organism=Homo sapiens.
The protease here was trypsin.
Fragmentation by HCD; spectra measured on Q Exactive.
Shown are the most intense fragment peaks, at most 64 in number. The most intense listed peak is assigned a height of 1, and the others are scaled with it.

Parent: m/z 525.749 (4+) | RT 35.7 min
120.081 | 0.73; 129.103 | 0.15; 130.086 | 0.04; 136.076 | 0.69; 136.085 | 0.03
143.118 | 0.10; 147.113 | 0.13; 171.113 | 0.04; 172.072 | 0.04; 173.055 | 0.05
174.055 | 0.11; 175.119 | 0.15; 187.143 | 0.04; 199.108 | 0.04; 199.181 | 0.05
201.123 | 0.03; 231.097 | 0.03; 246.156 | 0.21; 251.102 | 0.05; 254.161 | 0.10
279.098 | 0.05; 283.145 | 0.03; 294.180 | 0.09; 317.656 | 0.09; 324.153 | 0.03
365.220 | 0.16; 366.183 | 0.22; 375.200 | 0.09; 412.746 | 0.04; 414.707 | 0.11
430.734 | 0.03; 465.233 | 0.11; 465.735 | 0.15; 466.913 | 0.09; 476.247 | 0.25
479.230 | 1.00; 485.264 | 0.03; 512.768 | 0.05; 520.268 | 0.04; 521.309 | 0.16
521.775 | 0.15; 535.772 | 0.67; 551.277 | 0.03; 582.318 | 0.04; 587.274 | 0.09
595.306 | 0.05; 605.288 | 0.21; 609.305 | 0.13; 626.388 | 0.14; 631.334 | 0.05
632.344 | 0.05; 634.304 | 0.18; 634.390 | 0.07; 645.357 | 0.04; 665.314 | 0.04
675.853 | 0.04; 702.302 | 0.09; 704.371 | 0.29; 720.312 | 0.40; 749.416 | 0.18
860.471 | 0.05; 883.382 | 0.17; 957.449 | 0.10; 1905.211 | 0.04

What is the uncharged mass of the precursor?
2098.967 Da, found by subtracting 1.00728 from the m/z and multiplying the difference by 4.

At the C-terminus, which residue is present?
Arginine [R].

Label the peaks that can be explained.
imm. F	120.081
imm. Y	136.076
y1	175.119
internal ET	231.097
y2	246.156
internal YD-CO	251.102
b2	254.161
internal YD	279.098
b6²⁺	317.656
internal PPE	324.153
b7²⁺	366.183
y3	375.200
b8²⁺	414.707
y4	476.247
b9²⁺	479.230
b10²⁺	535.772
y5-H2O	587.274
y5	605.288
b11²⁺	609.305
b6	634.304
y6-H2O	702.302
y6	720.312
y7	883.382
b9	957.449

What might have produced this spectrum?
RPEHGGPPELFYDETEAR (prob. 99%)

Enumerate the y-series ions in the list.
y1, y2, y3, y4, y5, y6 and y7.